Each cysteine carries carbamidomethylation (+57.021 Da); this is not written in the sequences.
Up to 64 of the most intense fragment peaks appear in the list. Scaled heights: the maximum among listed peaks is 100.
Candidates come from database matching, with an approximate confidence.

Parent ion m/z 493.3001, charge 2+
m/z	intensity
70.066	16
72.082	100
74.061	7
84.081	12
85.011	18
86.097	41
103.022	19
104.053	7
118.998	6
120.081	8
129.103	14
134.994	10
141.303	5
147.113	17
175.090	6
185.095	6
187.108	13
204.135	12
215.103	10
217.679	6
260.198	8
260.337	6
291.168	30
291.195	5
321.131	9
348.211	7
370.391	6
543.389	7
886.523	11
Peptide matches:
1. VDEVGLLLK - 0.99
Modifications: none
Mass error: +0.1 ppm
Explained intensity: 55%
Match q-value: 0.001
Taxon: Leishmania tarentolae
Order not shown by the fragments: E3-V4, G5-L7
Peak annotations: 147.11 = y(1); 260.20 = y(2); 543.39 = y(5); 886.52 = y(8); 215.10 = b(2); 129.10 = y(1)-H2O; 187.11 = a(2); 72.08 = immonium V; 84.08 = immonium K-NH3; 86.10 = immonium L/I

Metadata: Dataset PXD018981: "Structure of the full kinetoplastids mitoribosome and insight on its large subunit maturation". Species in the dataset: Leishmania tarentolae and Trypanosoma cruzi cruzi. Enzyme: trypsin. The instrument used was Q Exactive.